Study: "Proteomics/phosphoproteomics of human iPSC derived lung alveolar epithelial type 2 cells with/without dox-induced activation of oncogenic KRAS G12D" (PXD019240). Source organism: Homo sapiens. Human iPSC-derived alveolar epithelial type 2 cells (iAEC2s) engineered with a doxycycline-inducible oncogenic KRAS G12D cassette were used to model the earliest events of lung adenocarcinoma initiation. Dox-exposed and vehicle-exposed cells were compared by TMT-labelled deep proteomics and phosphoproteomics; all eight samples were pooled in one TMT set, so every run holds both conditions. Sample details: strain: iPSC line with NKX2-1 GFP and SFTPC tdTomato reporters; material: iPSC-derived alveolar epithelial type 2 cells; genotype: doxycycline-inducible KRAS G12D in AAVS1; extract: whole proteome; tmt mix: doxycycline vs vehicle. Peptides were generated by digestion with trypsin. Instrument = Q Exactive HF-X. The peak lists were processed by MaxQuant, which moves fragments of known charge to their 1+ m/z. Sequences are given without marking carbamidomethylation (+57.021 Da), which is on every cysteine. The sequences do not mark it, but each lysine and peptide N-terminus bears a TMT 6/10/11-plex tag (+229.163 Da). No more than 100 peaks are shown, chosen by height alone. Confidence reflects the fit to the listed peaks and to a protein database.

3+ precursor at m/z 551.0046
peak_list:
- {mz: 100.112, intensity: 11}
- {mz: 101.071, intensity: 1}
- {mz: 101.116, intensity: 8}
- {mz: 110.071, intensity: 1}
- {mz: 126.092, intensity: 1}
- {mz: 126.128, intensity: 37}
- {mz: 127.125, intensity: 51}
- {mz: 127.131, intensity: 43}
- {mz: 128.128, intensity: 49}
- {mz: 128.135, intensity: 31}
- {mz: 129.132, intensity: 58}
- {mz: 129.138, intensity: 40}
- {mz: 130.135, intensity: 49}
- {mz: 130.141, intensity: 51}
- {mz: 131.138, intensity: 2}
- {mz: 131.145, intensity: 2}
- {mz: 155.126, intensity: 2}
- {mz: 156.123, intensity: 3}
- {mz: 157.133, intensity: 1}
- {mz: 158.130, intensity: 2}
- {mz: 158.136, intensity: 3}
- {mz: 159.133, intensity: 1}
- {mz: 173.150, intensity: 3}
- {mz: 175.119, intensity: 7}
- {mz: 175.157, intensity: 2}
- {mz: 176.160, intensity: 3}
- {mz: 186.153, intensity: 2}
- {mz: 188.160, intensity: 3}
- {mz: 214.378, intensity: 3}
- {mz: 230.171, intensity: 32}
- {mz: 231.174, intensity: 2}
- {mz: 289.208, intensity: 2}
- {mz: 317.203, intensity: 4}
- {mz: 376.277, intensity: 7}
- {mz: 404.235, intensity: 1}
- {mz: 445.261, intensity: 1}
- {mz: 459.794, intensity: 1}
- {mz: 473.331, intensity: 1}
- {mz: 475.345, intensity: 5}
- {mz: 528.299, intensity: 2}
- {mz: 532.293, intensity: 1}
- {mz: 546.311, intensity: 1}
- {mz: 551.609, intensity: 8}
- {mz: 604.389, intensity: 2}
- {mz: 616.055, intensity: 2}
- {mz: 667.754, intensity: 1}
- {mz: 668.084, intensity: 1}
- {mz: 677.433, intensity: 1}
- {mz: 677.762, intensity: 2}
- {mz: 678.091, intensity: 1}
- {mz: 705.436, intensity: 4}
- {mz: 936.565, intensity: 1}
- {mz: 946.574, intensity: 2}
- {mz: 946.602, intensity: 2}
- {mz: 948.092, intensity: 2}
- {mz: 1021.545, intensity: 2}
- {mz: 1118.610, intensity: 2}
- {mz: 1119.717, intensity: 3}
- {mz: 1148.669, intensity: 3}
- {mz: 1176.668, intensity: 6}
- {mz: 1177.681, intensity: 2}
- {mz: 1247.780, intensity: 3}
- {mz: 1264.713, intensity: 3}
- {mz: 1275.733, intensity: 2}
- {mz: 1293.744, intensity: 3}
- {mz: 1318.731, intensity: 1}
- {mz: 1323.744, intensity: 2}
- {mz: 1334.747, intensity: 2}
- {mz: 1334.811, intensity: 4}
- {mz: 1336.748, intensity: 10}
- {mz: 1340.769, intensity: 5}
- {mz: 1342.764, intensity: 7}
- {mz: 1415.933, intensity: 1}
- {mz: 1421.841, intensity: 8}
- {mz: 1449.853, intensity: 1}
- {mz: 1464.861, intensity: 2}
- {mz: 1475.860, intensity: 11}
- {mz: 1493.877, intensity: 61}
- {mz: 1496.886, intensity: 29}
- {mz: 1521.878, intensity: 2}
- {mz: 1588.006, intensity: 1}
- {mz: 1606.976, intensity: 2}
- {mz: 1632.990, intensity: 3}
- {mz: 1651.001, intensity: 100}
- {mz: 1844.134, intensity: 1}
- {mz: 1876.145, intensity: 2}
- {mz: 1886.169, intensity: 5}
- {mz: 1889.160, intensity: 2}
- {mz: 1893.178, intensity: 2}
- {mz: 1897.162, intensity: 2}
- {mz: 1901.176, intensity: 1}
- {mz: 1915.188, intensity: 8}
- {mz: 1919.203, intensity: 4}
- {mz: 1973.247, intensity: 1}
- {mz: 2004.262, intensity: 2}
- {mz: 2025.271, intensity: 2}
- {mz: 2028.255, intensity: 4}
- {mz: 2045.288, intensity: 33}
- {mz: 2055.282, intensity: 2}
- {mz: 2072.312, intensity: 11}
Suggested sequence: SSQGKTEVK
Match probability: 90%
Chemical formula: C63[13C]12H130N15[15N]3O22; Monoisotopic mass: 1649.9921 Da; Bonds covered: 7 of 8; From protein: RNA-binding protein 33 (RBM33, Q96EV2); Organism: Homo sapiens
Ions assigned:
  1651.00 prec
  129.13 reporter ion
  130.14 reporter ion
  127.13 reporter ion
  128.13 reporter ion
  130.14 reporter ion
  127.13 reporter ion
  129.14 reporter ion
  126.13 reporter ion
  230.17 tag ion
  128.14 reporter ion
  376.28 y1
  1176.67 b7
  475.35 y2
  1334.81 y8
  317.20 b1
  705.44 y4
  1247.78 y7
  1119.72 y6
  1148.67 a7
  131.14 reporter ion
  1275.73 b8
  946.57 b5
  604.39 y3
  289.21 a1
  1177.68 b7 M+1
  231.17 tag ion M+1
  131.15 reporter ion
  404.24 b2
  532.29 b3
  101.07 immonium Q